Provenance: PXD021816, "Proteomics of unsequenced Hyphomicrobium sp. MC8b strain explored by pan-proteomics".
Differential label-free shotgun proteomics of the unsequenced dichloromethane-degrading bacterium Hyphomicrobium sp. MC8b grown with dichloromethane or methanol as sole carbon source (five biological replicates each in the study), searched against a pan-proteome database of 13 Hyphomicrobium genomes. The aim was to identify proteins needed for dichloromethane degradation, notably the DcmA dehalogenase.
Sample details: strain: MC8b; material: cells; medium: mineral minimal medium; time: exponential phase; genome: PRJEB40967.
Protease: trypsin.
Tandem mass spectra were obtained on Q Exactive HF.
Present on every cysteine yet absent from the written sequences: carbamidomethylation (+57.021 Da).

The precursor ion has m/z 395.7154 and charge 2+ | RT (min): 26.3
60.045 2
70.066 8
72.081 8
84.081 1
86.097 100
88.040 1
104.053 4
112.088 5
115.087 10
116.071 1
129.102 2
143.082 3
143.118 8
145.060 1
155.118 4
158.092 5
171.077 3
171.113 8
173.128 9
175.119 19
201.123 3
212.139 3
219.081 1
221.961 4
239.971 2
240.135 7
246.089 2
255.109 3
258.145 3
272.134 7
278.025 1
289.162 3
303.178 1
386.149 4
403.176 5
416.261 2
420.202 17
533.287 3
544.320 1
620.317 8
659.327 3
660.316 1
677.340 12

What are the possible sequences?
LGSIMNR
Match probability: 99%

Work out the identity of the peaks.
175.119,y1
289.162,y2
420.202,y3
533.287,y4
620.317,y5
677.340,y6
171.113,b2
258.145,b3
158.092,y1-17
272.134,y2-17
403.176,y3-17
659.327,y6-18
660.316,y6-17
240.135,b3-18
143.118,a2
145.060,int(GS)
173.128,int(SI-28)
201.123,int(SI)
246.089,int(MN)
60.045,imm. S
86.097,imm. L/I
104.053,imm. M
112.088,imm. R-17

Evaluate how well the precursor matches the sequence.
Calculation gives m/z 395.7156, hence an error of -0.6 ppm.

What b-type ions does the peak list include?
b2 and b3.

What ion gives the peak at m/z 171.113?
The ion at m/z 171.113 is b2, corresponding to the first 2 residues (LG), charge 1+.